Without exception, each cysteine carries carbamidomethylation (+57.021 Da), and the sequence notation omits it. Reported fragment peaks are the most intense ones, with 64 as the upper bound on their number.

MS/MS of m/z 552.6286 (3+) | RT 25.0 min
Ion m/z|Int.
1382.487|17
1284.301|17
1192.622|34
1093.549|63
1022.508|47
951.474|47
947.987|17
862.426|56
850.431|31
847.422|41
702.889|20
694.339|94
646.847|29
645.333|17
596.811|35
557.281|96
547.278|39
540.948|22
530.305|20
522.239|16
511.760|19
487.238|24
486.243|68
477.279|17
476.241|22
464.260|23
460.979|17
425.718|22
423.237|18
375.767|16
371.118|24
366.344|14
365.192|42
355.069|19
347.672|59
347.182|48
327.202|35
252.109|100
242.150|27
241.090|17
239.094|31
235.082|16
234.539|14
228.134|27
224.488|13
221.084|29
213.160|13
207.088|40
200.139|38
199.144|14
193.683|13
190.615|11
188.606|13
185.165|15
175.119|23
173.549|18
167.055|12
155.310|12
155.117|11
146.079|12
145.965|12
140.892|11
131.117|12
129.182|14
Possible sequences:
1. HNLVVAATGVHAHSSR	0.99
Theoretical neutral mass: 1654.8652 Da; Intensity explained: 63%; Bonds covered: 11 of 15; Neutral mass: 1654.864 Da
Peak labels: 175.119 [y1 +R], 486.243 [y4 +HSS], 557.281 [y5 +A], 694.339 [y6 +H], 347.672 [y6^2], 850.431 [y8 +GV], 425.718 [y8^2], 951.474 [y9 +T], 476.241 [y9^2], 1022.508 [y10 +A], 511.760 [y10^2], 1093.549 [y11 +A], 547.278 [y11^2], 1192.622 [y12 +V], 596.811 [y12^2], 702.889 [y14^2 +LV], 252.109 [b2 +HN], 365.192 [b3 +L], 464.260 [b4 +V], 235.082 [b2-NH3], 347.182 [b3-H2O], 423.237 [b9-H2O^2], 185.165 [int(LV-CO)], 199.144 [int(VV)], 200.139 [int(NL-CO)], 213.160 [int(LV)], 228.134 [int(NL)], 242.150 [int(VAA)], 327.202 [int(NLV)]

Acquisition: Digestion enzyme: trypsin. Instrument of acquisition: Orbitrap Fusion.